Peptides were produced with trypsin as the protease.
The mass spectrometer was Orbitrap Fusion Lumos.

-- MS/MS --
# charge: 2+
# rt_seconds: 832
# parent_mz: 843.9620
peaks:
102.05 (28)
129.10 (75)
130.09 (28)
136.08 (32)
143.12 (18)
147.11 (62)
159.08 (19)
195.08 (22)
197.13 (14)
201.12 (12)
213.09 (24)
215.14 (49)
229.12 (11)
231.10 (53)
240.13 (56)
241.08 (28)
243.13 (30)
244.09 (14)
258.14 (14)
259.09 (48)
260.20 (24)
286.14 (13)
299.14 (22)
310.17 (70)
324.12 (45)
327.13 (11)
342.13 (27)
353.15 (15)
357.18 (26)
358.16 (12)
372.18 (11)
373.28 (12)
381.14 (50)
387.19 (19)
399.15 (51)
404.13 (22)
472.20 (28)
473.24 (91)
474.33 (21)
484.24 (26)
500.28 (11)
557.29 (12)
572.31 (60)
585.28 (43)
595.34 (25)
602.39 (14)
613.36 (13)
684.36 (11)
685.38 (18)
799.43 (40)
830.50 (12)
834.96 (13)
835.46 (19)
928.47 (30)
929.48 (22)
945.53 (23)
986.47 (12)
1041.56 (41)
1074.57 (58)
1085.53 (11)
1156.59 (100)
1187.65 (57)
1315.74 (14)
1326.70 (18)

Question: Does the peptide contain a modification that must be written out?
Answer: Modifications to report: none.

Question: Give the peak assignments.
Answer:
- 147.11: y1+
- 260.20: y2+
- 373.28: y3+
- 474.33: y4+
- 602.39: y5+
- 830.50: y7+
- 945.53: y8+
- 1074.57: y9+
- 1187.65: y10+
- 1315.74: y11+
- 243.13: b2+
- 372.18: b3+
- 500.28: b4+
- 613.36: b5+
- 986.47: b8+
- 1085.53: b9+
- 129.10: y1-H2O+
- 130.09: y1-NH3+
- 102.05: a1+
- 215.14: a2+
- 834.96: parent-H2O++
- 835.46: parent-NH3++
- 357.18: int. EVQ
- 358.16: int. LED
- 472.20: int. DEVQ

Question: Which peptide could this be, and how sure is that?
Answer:
1. ELEKLEDEVQTLLK [firm, 99%]

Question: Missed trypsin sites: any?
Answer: The missed-cleavage count is 1, with no cut after K4.

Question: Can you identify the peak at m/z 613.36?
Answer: m/z 613.36: b5+, the first 5 residues (ELEKL), charge 1+.

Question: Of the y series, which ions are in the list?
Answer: y1, y2, y3, y4, y5, y7, y8, y9, y10 and y11.